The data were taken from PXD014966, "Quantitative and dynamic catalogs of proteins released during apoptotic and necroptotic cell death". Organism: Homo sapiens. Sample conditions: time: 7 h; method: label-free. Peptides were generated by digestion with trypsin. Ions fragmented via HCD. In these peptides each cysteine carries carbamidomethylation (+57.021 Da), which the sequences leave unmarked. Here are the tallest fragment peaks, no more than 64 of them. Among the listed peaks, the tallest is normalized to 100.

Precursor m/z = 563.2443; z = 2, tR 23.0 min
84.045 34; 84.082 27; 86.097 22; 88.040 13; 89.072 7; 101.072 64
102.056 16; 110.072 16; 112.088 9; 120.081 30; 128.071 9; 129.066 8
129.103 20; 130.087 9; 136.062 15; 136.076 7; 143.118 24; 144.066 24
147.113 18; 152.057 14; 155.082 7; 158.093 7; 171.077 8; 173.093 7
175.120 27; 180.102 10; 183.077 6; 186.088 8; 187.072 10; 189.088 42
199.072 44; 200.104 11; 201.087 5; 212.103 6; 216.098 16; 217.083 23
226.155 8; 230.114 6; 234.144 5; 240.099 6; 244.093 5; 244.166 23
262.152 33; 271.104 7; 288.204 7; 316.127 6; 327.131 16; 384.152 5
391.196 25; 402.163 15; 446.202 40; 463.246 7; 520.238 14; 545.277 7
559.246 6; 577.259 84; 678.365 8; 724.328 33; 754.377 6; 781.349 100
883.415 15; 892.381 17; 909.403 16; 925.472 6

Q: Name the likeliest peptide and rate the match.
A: DTQGFGEESR
Confidence: confident, 99%
Lower-ranked matches: -

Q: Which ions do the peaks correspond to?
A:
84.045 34 imm. E-H2O; 84.082 27 unassigned; 86.097 22 unassigned; 88.040 13 a1; 89.072 7 unassigned; 101.072 64 imm. Q
102.056 16 imm. E; 110.072 16 unassigned; 112.088 9 imm. R-NH3; 120.081 30 imm. F; 128.071 9 unassigned; 129.066 8 unassigned
129.103 20 unassigned; 130.087 9 unassigned; 136.062 15 unassigned; 136.076 7 unassigned; 143.118 24 unassigned; 144.066 24 unassigned
147.113 18 unassigned; 152.057 14 unassigned; 155.082 7 unassigned; 158.093 7 y1-NH3; 171.077 8 unassigned; 173.093 7 unassigned
175.120 27 y1; 180.102 10 unassigned; 183.077 6 unassigned; 186.088 8 QG internal; 187.072 10 GE internal; 189.088 42 a2
199.072 44 b2-H2O; 200.104 11 unassigned; 201.087 5 unassigned; 212.103 6 TQ-H2O internal; 216.098 16 unassigned; 217.083 23 b2
226.155 8 unassigned; 230.114 6 TQ internal; 234.144 5 unassigned; 240.099 6 unassigned; 244.093 5 unassigned; 244.166 23 unassigned
262.152 33 y2; 271.104 7 unassigned; 288.204 7 unassigned; 316.127 6 unassigned; 327.131 16 b3-H2O; 384.152 5 b4-H2O
391.196 25 y3; 402.163 15 b4; 446.202 40 y8-H2O++; 463.246 7 unassigned; 520.238 14 y4; 545.277 7 unassigned
559.246 6 y5-H2O; 577.259 84 y5; 678.365 8 unassigned; 724.328 33 y6; 754.377 6 unassigned; 781.349 100 y7
883.415 15 unassigned; 892.381 17 y8-NH3; 909.403 16 y8; 925.472 6 unassigned

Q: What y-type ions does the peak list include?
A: y1, y2, y3, y4, y5, y6, y7 and y8.

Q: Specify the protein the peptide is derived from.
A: Small integral membrane protein 7 (SMIM7, Q9BQ49), residues 27 to 36.